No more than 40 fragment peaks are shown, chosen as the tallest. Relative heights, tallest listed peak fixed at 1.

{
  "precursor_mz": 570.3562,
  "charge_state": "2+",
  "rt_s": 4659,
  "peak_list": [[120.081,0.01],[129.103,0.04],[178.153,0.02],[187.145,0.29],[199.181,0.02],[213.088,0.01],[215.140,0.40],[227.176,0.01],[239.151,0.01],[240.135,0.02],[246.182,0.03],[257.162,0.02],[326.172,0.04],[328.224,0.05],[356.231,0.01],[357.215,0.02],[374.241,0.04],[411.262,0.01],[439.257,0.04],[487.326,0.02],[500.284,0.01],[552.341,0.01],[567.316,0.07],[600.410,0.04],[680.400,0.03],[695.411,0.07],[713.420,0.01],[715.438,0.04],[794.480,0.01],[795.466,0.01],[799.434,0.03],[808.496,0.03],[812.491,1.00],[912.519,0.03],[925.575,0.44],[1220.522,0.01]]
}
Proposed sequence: TLLPDLIQKV
Est. probability: 99%
Competing matches: none found
PTMs: none | Calculated mass: 1138.6962 Da | Mass error: +1.5 ppm | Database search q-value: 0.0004 | Organism: Homo sapiens
Annotated peaks:
- y2, 246.182
- y3, 374.241
- y4, 487.326
- y5, 600.410
- y6, 715.438
- y7, 812.491
- y8, 925.575
- b2, 215.140
- b3, 328.224
- y3-18, 356.231
- y3-17, 357.215
- y7-18, 794.480
- y7-17, 795.466
- a2, 187.145
- int LL-28, 199.181
- int PD, 213.088
- int LL, 227.176
- int QK, 257.162
- int LPD, 326.172
- int LLPD, 439.257
- int PDLIQ, 567.316
- int PDLIQK, 695.411

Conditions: organism=Homo sapiens. Conditions of this sample: strain: HCT116; material: colon cancer cells. Digestion: none; peptides measured without protease treatment. Acquisition was done on Orbitrap Fusion Lumos.